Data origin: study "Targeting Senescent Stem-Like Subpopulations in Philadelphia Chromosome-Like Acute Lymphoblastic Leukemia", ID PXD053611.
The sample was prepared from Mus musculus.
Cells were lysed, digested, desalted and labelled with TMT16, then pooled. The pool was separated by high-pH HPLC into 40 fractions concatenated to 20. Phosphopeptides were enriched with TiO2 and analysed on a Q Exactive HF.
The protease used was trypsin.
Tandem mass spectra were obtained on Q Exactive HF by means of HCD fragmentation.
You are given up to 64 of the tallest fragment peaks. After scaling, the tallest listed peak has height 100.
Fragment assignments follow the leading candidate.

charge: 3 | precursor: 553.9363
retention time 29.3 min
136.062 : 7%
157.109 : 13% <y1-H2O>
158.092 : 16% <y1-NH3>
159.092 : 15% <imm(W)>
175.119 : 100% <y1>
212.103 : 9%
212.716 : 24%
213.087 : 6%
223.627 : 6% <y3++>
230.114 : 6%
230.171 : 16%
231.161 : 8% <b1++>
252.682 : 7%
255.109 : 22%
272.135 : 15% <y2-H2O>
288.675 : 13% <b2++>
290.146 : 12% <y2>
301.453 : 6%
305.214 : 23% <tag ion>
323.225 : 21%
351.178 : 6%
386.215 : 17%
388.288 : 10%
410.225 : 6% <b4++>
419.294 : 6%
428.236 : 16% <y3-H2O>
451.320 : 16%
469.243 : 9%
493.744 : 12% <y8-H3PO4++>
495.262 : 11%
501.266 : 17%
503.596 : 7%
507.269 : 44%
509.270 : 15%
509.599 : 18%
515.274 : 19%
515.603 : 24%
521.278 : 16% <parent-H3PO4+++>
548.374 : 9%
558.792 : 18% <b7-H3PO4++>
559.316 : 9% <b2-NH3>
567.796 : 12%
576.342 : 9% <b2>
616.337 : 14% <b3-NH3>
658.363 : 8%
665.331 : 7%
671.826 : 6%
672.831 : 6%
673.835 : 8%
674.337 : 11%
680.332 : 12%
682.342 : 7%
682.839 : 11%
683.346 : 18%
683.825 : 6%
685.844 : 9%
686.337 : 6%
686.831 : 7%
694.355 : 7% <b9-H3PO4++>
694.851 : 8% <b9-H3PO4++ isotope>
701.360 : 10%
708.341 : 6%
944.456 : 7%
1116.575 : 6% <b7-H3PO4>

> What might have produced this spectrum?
{"[+304.2071]-RDGWS[+79.9663]LDRDR": "99%"}

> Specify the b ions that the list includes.
b1, b2 and b4.

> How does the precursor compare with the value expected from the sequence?
theoretical_mz=553.9356; error=+1.2 ppm.

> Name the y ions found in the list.
y1, y2 and y3.

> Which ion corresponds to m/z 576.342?
You are looking at b2 at m/z 576.342, which corresponds to the first 2 residues (RD), charge 1+.